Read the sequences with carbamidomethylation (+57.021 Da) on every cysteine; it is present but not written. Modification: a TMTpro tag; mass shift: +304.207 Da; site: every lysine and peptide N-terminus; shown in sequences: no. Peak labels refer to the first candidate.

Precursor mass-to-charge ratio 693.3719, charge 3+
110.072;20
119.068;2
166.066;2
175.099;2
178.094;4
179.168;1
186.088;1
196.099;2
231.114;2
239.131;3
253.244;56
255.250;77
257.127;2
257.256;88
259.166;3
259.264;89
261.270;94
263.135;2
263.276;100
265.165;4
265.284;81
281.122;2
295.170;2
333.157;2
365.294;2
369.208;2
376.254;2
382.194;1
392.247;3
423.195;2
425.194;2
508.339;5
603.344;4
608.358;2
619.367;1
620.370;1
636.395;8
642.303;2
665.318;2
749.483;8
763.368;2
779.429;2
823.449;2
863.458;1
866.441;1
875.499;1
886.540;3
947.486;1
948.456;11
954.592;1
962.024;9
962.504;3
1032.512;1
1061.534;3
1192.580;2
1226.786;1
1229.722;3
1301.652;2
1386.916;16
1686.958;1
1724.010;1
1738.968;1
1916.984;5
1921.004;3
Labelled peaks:
m/z 110.07: imm. H
m/z 392.25: b1
m/z 508.34: y2
m/z 603.34: b3
m/z 619.37: y3-17
m/z 636.40: y3
m/z 665.32: b9^2+
m/z 749.48: y4
m/z 763.37: b4
m/z 886.54: y5
m/z 948.46: b6
m/z 1061.53: b7
m/z 1192.58: b8
Suggested sequence: SPNCQGLMHLQGK [fairly confident]
Mods: only the fixed ones
Elemental formula: C76[13C]14H150N22[15N]4O25S2
Theoretical neutral mass: 2077.1058 Da
Explained intensity: 9%
Cleavages seen: 9 of 12
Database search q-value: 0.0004
Stretches of unproven order: P2-N3, Q5-G6, G12-K13

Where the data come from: In terms of species, the sample is from Cricetulus griseus. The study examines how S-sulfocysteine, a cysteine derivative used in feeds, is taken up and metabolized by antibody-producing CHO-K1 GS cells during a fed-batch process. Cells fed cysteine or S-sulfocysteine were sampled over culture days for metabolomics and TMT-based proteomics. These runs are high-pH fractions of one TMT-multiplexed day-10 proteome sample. The sample: run type: fraction series; strain: CHO-K1 GS; material: cells; extract: tryptic peptides, high pH reversed-phase fraction; fraction: fraction 4. The protease here was trypsin. MS used: timsTOF Pro.